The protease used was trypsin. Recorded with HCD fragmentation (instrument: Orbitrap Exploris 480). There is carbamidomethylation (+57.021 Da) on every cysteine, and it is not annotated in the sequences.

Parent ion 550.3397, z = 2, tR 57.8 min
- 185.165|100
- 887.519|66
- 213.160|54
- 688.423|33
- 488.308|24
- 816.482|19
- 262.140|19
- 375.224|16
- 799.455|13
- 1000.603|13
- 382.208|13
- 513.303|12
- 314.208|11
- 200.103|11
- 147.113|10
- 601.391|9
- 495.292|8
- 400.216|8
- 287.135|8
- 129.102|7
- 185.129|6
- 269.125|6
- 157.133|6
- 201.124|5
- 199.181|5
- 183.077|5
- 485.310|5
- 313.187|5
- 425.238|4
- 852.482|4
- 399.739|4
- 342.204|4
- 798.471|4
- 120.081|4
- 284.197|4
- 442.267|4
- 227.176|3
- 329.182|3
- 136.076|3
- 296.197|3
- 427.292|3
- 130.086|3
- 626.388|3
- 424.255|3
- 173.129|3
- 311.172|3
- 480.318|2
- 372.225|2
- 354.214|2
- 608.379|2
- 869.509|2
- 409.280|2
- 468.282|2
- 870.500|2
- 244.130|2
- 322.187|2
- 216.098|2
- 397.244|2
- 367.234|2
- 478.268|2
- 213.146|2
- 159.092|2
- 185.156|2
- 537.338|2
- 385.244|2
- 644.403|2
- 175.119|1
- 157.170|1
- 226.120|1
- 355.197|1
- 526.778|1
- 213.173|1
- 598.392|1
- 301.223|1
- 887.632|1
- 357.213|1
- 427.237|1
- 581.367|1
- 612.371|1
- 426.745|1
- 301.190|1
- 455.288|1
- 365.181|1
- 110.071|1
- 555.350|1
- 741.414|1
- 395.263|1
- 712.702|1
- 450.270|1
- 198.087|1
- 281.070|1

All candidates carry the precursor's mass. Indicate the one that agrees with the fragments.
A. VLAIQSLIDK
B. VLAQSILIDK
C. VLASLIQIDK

Choice B, VLAQSILIDK. The counts of b and y ions that match are 10 for A, 12 for B and 8 for C.

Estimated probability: 99%
Assigned peaks: y1 (147.113), y2 (262.140), y3 (375.224), y4 (488.308), y5 (601.391), y6 (688.423), y7 (816.482), y8 (887.519), y9 (1000.603), b2 (213.160), b3 (284.197), b6 (612.371), y1-H2O (129.102), y1-NH3 (130.086), y2-H2O (244.130), y3-H2O (357.213), y7-H2O (798.471), y7-NH3 (799.455), y7-H2O 2+ (399.739), y8-H2O (869.509), y8-NH3 (870.500), a2 (185.165), LA-CO internal (157.133), SI-CO internal (173.129), LA internal (185.129), QS-H2O internal (198.087), IL-CO internal (199.181), AQ internal (200.103), SI internal (201.124), QS internal (216.098), IL internal (227.176), AQS-H2O internal (269.125), AQS internal (287.135), SIL-H2O internal (296.197), QSI-H2O internal (311.172), LAQ internal (313.187), SIL internal (314.208), QSI internal (329.182), LID internal (342.204), LAQS internal (400.216), SILI internal (427.292), QSIL internal (442.267), ILID internal (455.288)